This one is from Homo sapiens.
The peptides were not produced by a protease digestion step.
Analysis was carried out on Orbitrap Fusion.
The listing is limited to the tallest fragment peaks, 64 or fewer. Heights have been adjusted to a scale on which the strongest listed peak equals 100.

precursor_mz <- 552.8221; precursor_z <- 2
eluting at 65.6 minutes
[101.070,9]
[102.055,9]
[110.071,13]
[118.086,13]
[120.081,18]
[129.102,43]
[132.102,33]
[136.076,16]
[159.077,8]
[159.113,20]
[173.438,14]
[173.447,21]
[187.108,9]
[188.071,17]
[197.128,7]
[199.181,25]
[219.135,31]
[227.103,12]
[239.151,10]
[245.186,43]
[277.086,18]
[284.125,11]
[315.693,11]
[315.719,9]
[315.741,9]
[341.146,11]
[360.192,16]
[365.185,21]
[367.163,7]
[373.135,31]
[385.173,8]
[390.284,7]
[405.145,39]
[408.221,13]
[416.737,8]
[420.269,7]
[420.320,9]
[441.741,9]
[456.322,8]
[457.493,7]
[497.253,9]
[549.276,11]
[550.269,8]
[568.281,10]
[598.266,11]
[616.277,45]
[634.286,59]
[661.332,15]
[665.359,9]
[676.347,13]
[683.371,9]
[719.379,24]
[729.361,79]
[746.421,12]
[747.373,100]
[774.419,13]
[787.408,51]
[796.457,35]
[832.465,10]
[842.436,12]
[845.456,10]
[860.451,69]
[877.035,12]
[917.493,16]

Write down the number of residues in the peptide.
9 residues.

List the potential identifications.
M[Oxidation]EQKTIILI [0.99]

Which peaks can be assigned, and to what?
immonium Q = 101.070, immonium E = 102.055, y(1) = 132.102, y(2) = 245.186, b(2) = 277.086, b(3)-CH4SO = 341.146, b(6)-H2O²⁺ = 365.185, b(3) = 405.145, int. KTII = 456.322, b(5)-H2O = 616.277, b(5) = 634.286, b(6)-CH4SO = 683.371, a(6) = 719.379, b(6)-H2O = 729.361, b(6) = 747.373, b(7)-CH4SO = 796.457, a(7) = 832.465, b(7)-H2O = 842.436, b(7) = 860.451